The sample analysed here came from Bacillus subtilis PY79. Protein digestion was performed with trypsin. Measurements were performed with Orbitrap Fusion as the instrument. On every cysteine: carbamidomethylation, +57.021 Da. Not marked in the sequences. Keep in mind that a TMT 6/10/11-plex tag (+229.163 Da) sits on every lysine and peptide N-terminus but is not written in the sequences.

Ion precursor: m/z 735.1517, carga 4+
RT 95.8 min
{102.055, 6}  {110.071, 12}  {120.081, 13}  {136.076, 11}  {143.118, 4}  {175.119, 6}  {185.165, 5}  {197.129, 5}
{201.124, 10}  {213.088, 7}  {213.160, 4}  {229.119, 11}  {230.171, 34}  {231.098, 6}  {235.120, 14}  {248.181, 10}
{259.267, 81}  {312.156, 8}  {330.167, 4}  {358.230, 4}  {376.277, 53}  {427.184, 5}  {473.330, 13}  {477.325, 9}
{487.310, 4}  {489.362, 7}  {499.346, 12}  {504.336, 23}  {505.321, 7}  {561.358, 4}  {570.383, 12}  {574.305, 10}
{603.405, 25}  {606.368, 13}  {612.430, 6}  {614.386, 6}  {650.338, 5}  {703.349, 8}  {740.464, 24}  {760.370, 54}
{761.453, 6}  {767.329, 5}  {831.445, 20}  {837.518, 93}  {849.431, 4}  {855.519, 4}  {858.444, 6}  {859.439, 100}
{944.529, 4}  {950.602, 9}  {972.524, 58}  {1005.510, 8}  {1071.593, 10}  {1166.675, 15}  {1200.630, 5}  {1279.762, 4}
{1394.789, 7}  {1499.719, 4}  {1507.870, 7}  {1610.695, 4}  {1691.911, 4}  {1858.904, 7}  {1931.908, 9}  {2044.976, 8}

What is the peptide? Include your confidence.
1) QTDEGVIVETEIDLSELPHVQK [firm, 99%]

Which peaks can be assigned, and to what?
102.055 = imm. E, 110.071 = imm. H, 185.165 = internal VI-CO, 201.124 = internal LS, 213.088 = internal ET-H2O, 213.160 = internal VI, 229.119 = internal VE, 230.171 = whole tag, 231.098 = internal ET, 235.120 = internal PH, 312.156 = internal VET-H2O, 330.167 = internal VET, 358.230 = b1, 376.277 = y1, 487.310 = y2-NH3, 504.336 = y2, 574.305 = b3, 603.405 = y3, 703.349 = b4, 740.464 = y4, 760.370 = b5, 831.445 = a6, 837.518 = y5, 859.439 = b6, 944.529 = a7, 950.602 = y6, 972.524 = b7, 1071.593 = b8, 1166.675 = y8, 1200.630 = b9, 1279.762 = y9, 1394.789 = y10, 1507.870 = y11

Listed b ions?
b1, b3, b4, b5, b6, b7, b8 and b9.